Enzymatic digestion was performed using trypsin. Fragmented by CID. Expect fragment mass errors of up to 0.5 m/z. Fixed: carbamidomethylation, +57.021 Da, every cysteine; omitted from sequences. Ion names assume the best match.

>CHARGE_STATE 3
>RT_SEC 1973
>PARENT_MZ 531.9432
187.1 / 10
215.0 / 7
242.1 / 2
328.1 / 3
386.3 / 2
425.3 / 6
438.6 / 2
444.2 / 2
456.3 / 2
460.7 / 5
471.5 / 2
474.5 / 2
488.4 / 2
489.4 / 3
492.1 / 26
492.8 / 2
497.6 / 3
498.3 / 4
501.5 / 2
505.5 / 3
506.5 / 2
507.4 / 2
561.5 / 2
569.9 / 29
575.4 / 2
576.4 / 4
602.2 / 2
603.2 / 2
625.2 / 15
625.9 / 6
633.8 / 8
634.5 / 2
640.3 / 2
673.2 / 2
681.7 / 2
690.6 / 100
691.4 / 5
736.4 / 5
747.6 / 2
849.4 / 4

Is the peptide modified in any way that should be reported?
The answer is no.

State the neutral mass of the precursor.
Using (m/z − 1.00728) × 3, the mass is 1592.808 Da.

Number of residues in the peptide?
Residue count: 15.

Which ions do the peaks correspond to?
  576.4 y5
  569.9 y11^2
  690.6 y13^2 +LQ
  456.3 b4
  187.1 a2
  625.2 y12-18^2 or y12-17^2

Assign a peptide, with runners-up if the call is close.
TLLQPVHATGAENDK - 99%

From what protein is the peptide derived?
Ral GTPase-activating protein subunit alpha-1 (Ralgapa1, Q6GYP7, Mus musculus), residues 1405 to 1419.